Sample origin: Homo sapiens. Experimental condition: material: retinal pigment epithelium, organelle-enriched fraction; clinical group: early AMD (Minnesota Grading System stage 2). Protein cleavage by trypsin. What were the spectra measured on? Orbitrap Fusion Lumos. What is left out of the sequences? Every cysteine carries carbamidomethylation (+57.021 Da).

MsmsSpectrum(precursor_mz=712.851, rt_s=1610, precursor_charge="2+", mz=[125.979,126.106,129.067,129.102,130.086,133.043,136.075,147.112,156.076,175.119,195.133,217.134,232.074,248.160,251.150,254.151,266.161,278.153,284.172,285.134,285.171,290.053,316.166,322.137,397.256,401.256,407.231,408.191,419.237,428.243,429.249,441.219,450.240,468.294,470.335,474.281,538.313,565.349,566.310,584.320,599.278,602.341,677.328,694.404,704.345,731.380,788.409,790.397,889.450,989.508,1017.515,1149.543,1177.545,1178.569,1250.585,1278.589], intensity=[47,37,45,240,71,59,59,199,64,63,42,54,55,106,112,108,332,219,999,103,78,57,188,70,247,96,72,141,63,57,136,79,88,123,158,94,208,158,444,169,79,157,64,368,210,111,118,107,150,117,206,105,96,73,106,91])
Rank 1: RFGIQEGTQCTK
Confidence in the match: high
Chemical formula: C59H97N19O20S
Backbone bonds with an ion: 8 of 11
Protein: Collectin-12 (COLEC12, Q5KU26)
Location: 18-29
Order not shown by the fragments: R1-I4
Marked peaks: y1 = 147.11, y2 = 248.16, y3 = 408.19, b4 = 474.28, b5 = 602.34, b6 = 731.38, b7 = 788.41, b8 = 889.45, b9 = 1017.52, b10 = 1177.55, b11 = 1278.59, y1-H2O = 129.10, y1-NH3 = 130.09, y11-H2O = 1250.59, b5-H2O = 584.32, a10 = 1149.54, precursor-NH3²⁺ = 704.35, Imm-C(cam) = 133.04